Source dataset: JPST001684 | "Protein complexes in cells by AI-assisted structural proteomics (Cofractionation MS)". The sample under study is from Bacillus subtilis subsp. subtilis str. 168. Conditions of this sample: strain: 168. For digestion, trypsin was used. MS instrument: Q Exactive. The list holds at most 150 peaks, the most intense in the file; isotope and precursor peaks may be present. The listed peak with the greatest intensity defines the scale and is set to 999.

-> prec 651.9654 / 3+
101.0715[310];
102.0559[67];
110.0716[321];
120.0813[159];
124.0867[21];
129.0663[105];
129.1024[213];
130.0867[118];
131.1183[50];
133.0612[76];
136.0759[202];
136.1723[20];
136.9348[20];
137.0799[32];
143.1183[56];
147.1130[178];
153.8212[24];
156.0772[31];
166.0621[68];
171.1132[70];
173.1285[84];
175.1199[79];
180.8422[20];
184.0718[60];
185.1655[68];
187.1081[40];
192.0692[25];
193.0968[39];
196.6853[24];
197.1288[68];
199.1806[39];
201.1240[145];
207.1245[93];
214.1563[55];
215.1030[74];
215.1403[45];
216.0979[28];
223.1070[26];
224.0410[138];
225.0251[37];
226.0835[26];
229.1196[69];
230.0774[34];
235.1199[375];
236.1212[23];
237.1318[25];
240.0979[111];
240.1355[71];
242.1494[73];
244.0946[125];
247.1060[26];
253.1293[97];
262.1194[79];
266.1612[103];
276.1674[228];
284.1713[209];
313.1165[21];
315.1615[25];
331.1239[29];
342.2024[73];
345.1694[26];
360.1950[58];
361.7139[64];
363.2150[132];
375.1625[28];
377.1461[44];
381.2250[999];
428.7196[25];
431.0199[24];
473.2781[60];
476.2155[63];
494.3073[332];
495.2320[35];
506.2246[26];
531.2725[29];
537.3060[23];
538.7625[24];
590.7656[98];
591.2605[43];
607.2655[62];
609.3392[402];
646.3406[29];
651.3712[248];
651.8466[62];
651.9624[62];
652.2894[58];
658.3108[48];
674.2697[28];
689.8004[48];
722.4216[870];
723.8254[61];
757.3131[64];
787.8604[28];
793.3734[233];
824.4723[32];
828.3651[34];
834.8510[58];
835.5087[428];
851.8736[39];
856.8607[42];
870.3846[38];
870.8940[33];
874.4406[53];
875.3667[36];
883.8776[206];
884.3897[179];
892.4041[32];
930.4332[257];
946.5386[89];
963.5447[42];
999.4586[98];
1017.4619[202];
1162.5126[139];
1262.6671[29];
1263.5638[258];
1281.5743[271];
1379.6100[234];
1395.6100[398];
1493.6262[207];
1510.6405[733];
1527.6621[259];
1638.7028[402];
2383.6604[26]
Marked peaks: y1 +R (175.1199), y2 +T (276.1674), y4 +DD (506.2246), y5 +T (607.2655), y8 +GEV (892.4041), y12 (1379.6100), b2 +VD (215.1030), b4 +FN (476.2155), y8-17 (875.3667), y14-18(2+) (787.8604), b8-17 (930.4332), a2 (187.1081), immonium E (102.0559), immonium F (120.0813)
Best hit: VDFNVPM[Oxidation]KDGEVTDDTR 0.90
Modified residues: oxidation on M7; Intensity explained: 10%; Backbone bonds with an ion: 8 of 16; Measured neutral mass: 1952.874 Da; Residues the ladder does not order: V1-D2, F3-N4, P6-D9, G10-V12